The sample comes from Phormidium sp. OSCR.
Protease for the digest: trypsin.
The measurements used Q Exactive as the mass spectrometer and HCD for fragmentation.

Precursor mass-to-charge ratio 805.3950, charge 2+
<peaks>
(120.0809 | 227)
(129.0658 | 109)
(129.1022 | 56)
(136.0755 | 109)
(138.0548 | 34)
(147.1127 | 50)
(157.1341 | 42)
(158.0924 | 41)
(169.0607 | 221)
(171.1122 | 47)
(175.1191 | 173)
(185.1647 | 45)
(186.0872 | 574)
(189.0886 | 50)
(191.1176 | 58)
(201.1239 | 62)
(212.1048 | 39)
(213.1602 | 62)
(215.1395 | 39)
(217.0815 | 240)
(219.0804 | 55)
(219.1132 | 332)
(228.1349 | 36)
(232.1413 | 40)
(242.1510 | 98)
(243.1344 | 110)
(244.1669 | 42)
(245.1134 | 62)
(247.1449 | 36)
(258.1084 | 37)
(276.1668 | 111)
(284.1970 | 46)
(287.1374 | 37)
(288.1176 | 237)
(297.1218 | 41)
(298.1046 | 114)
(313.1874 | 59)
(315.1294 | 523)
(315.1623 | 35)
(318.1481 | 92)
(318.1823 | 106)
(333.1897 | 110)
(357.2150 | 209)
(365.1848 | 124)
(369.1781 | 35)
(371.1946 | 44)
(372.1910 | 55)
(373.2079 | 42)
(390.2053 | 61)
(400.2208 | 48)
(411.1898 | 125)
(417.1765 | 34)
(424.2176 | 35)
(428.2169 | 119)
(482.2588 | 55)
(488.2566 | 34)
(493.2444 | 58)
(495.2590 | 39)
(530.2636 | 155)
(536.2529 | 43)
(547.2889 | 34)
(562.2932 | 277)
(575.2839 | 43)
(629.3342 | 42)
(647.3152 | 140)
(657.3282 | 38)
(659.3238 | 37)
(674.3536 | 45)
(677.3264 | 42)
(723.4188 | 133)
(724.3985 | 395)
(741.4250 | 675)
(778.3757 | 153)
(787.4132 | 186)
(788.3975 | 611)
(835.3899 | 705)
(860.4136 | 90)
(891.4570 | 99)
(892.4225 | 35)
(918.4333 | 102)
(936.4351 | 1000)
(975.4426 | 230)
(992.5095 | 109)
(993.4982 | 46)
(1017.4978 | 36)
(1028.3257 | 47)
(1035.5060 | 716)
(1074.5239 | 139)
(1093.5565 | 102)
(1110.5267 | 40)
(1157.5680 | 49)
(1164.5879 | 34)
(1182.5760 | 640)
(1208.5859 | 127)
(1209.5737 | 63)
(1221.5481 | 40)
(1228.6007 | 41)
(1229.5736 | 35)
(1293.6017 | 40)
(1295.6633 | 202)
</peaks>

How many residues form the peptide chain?
Peptide length = 15 residues.

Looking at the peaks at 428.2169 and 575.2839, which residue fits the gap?
The distance between the peaks is 147.0670, which fits the residue mass of phenylalanine (F), 147.0684.

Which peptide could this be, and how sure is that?
GQELFISGTDSQTAR (confidence 99%)

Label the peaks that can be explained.
120.0809,Imm-F
158.0924,a2
169.0607,b2-NH3
175.1191,y1
186.0872,b2
287.1374,a3
297.1218,b3-H2O
298.1046,b3-NH3
315.1294,b3
371.1946,int. QEL
372.1910,int. ELF-H2O
390.2053,int. ELF
400.2208,a4
411.1898,b4-NH3
428.2169,b4
547.2889,a5
562.2932,y5
575.2839,b5
677.3264,y6
778.3757,y7
835.3899,y8
1017.4978,y10-H2O
1035.5060,y10
1182.5760,y11
1295.6633,y12

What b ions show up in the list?
b2, b3, b4 and b5.

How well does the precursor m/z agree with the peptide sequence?
theoretical_mz=805.3945; error=+0.7 ppm.